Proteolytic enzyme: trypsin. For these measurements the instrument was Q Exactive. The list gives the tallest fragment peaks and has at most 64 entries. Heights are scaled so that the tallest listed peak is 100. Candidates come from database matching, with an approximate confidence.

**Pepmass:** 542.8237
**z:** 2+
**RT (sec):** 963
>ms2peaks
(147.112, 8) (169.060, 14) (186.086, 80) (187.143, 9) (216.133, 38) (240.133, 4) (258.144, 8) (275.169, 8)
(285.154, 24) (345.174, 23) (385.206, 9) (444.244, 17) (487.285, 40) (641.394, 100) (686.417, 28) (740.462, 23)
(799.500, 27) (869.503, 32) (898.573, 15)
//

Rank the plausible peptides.
SKEVPVAVQK
ID confidence: firm, 99%

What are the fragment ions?
y1 (147.112), y2 (275.169), y6 (641.394), y7 (740.462), y8 (869.503), b2 (216.133), b3 (345.174), b4 (444.244), y2-NH3 (258.144)

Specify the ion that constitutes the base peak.
What appears at m/z 641.394 is y6, namely the last 6 residues (PVAVQK), charge 1+.

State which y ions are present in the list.
y1, y2, y6, y7 and y8.

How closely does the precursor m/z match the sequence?
By calculation the m/z is 542.8217, which means an error of +3.7 ppm.

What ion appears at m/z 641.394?
The peak at m/z 641.394 belongs to y6, i.e. the last 6 residues (PVAVQK), charge 1+.